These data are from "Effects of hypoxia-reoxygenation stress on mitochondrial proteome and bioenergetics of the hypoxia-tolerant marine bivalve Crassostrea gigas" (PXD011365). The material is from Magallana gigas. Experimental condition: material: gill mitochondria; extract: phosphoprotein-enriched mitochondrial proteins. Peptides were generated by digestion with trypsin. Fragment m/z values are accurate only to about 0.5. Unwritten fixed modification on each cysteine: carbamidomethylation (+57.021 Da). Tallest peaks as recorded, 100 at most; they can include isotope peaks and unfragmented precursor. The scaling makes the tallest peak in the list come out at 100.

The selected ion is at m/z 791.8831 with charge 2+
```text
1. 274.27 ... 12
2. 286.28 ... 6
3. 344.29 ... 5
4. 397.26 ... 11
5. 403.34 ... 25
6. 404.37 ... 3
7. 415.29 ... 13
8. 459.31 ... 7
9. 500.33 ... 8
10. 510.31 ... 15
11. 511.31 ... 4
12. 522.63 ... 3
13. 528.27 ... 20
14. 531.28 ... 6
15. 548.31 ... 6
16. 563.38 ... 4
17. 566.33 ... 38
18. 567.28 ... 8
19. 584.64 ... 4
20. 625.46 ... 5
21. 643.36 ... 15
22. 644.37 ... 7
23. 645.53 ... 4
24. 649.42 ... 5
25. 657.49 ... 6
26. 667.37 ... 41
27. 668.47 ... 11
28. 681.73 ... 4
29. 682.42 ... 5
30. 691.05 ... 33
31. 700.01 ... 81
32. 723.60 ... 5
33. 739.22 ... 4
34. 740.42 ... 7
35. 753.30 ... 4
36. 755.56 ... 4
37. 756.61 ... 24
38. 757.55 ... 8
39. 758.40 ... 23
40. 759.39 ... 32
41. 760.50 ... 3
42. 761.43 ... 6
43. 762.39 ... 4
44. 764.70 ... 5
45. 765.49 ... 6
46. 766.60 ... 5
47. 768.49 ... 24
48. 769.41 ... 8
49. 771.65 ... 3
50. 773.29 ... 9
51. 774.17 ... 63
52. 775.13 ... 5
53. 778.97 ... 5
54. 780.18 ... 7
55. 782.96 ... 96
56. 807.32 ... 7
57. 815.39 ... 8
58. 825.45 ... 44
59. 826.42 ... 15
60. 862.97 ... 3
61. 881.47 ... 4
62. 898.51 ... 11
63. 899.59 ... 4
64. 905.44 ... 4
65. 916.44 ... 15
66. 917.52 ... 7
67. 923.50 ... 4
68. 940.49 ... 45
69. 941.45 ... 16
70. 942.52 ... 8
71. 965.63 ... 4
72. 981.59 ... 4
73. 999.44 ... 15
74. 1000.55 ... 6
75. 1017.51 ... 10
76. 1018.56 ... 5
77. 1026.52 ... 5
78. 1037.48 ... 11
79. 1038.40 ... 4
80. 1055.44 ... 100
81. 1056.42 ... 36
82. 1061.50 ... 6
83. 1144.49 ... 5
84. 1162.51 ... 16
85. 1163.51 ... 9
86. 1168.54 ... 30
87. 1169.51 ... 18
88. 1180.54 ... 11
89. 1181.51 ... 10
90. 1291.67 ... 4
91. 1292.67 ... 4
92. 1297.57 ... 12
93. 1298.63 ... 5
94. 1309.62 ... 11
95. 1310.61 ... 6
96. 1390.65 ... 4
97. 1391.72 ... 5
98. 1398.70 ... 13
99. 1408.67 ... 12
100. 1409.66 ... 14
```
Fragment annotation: 274.27 = y2; 403.34 = y3; 566.33 = y4; 667.37 = y5; 768.49 = y6; 825.45 = y7; 940.49 = y8; 1055.44 = y9; 1168.54 = y10; 1297.57 = y11; 1398.70 = y12; 700.01 = y12(2+); 756.61 = y13(2+); 286.28 = b3; 415.29 = b4; 643.36 = b6; 758.40 = b7; 815.39 = b8; 916.44 = b9; 1017.51 = b10; 1180.54 = b11; 1309.62 = b12; 1408.67 = b13; 548.31 = y4-18; 923.50 = y8-17; 1037.48 = y9-18; 691.05 = y12-18(2+); 397.26 = b4-18; 510.31 = b5-18; 625.46 = b6-18; 740.42 = b7-18; 898.51 = b9-18; 999.44 = b10-18; 1162.51 = b11-18; 1291.67 = b12-18; 1390.65 = b13-18; 500.33 = a5; 528.27 = b5 or y9(2+); 782.96 = precursor-18(2+); 404.37 = y3 M+1; 567.28 = y4 M+1; 644.37 = b6 M+1; 668.47 = y5 M+1; 769.41 = y6 M+1; 826.42 = y7 M+1; 899.59 = b9-18 M+1; 917.52 = b9 M+1; 941.45 = y8 M+1; 1000.55 = b10-18 M+1; 1018.56 = b10 M+1; 1056.42 = y9 M+1; 1163.51 = b11-18 M+1; 1169.51 = y10 M+1; 1181.51 = b11 M+1; 1292.67 = b12-18 M+1; 1298.63 = y11 M+1; 1310.61 = b12 M+1
Candidate: AITELDDGTTYEVR, confident, 99%
Modifications: none; Calculated mass: 1581.7522 Da; Precursor error: -0.4 ppm; Share of listed intensity explained: 77%; Neutral mass: 1581.752 Da